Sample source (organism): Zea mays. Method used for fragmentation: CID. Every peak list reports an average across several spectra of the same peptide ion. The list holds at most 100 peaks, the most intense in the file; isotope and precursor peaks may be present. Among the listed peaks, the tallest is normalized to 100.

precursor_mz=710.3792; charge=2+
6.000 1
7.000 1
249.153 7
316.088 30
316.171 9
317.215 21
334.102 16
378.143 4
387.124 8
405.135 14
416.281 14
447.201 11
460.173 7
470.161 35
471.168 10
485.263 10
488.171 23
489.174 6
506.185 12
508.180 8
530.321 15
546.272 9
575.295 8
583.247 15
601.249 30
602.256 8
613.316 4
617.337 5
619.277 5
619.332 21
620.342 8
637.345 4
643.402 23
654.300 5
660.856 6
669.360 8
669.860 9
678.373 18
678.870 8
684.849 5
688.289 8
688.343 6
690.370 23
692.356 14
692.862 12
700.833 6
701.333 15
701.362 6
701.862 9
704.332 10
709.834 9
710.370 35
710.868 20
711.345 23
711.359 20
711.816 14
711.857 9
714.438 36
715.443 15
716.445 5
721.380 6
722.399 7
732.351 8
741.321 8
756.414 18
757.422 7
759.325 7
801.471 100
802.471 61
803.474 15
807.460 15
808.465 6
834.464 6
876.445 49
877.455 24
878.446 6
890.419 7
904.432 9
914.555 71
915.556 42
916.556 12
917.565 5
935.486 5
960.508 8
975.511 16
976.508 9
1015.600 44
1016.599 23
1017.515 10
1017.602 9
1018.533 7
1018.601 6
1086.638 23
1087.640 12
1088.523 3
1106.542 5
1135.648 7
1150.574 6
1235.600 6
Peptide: EGM(ox)ATLSALNVLGK
Posterior probability: 99%
Mods: oxidation on M3
Formula: C60H106N16O21S
Share of listed intensity explained: 59%
Bonds covered: 10 of 13
Residues whose order the peaks leave open: E1-G2, L12-K14
Peak annotations:
mz,ion
317.22,y3
416.28,y4
530.32,y5
643.40,y6
714.44,y7
801.47,y8
914.56,y9
1015.60,y10
1086.64,y11
617.34,y12^2+
334.10,b3
405.14,b4
506.19,b5
890.42,b9
637.35,y13-NH3^2+
316.09,b3-H2O
387.12,b4-H2O
488.17,b5-H2O
601.25,b6-H2O
688.29,b7-H2O
759.33,b8-H2O
678.37,parent-CH4SO^2+
701.36,parent-H2O^2+
701.86,parent-NH3^2+
710.37,parent^2+
489.17,b5-H2O isotope
602.26,b6-H2O isotope
678.87,parent-CH4SO^2+ isotope
710.87,parent^2+ isotope
711.36,parent^2+ 2nd isotope
711.86,parent^2+ 3rd isotope
715.44,y7 isotope
716.45,y7 2nd isotope
802.47,y8 isotope
803.47,y8 2nd isotope
915.56,y9 isotope
916.56,y9 2nd isotope
917.57,y9 3rd isotope
1016.60,y10 isotope
1017.60,y10 2nd isotope
1018.60,y10 3rd isotope
1087.64,y11 isotope